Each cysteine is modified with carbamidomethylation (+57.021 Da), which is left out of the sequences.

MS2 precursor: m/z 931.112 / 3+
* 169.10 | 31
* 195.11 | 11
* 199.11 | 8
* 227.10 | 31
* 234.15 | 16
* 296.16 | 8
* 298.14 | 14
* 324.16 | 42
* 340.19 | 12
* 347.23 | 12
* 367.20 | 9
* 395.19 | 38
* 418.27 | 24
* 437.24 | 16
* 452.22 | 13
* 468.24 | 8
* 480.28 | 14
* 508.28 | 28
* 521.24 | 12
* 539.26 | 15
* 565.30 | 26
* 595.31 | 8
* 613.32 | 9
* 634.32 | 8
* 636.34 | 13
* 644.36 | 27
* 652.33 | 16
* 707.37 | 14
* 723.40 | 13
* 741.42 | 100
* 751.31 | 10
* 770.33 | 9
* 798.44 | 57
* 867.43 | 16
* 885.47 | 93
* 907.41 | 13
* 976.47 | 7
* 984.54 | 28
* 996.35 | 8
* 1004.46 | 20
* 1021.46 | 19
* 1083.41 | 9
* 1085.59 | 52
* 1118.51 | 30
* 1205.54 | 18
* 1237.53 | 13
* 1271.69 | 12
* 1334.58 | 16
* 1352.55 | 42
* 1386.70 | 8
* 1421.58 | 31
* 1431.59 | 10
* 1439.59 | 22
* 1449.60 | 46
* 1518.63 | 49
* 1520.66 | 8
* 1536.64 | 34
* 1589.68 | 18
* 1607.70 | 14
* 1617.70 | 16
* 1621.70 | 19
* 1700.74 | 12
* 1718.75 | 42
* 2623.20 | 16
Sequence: APPEIQAACHNSEDSVTVSGPPEALSK
Estimated confidence: 0.99
Other candidates: none close
Formula: C117H187N33O44S | Theoretical neutral mass: 2790.3130 Da | Bonds covered: 16 of 26 | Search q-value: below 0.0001 | Protein: Fatty acid synthase (g.38084, A0A1B6FRX1)
Fragment matches:
234.15 y2 +SK
347.23 y3 +L
418.27 y4 +A
644.36 y6 +PE
741.42 y7 +P
798.44 y8 +G
885.47 y9 +S
984.54 y10 +V
1085.59 y11 +T
1271.69 y13 +SV
1386.70 y14 +D
169.10 b2 +AP
395.19 b4 +PE
508.28 b5 +I
636.34 b6 +Q
707.37 b7 +A
723.40 y7-H2O
367.20 a4
480.28 a5
195.11 internal PP
199.11 internal PE-CO
227.10 internal PE
298.14 internal PEA
324.16 internal PPE
340.19 internal PEI
437.24 internal PPEI
468.24 internal PEIQ
565.30 internal PPEIQ
595.31 internal PPEALS

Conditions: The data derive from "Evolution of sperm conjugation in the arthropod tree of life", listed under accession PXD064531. Experimental condition: organism: Cuerna striata; material: spermatostyles (pooled from several males); extract: SDS-PAGE gel slice, in-gel tryptic digest; fraction: gel slice 2. The sample was digested using trypsin. Measurements were performed with Orbitrap Fusion Lumos as the instrument.